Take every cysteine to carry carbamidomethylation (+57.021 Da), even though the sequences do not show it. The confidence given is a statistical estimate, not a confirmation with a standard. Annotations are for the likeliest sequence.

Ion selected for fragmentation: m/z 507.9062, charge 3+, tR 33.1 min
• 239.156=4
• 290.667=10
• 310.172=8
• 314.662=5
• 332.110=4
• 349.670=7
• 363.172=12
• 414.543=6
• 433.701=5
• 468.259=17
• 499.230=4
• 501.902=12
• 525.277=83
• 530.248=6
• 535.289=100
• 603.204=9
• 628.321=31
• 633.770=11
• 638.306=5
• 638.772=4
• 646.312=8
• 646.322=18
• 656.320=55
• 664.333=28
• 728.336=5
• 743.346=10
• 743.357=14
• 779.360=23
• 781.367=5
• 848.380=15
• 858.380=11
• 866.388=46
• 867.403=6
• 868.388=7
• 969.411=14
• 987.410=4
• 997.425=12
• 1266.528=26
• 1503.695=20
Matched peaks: 310.17 is y2; 535.29 is y4; 664.33 is y5; 779.36 is y6; 866.39 is y7; 433.70 is y7++; 997.43 is y8; 1266.53 is y11; 633.77 is y11++; 468.26 is b4; 525.28 is b5; 656.32 is b6; 743.35 is b7; 858.38 is b8; 987.41 is b9; 646.32 is y5-H2O; 848.38 is y7-H2O; 638.31 is b6-H2O; 363.17 is b7-H2O++; 969.41 is b9-H2O; 628.32 is a6; 501.90 is precursor-H2O+++; 332.11 is int SDE
Peptide call: VRPN[Deamidated]GMSDEPQYK
Confidence in the match: 95%
Modified residues: deamidation on N4
Calculated mass: 1520.6929 Da
Precursor error: +2.5 ppm
Explained intensity: 82%
Cleavages seen: 8 of 12
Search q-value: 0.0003

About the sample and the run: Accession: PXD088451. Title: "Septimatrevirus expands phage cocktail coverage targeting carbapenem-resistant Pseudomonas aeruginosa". Digestion protease: trypsin. Which instrument? timsTOF HT.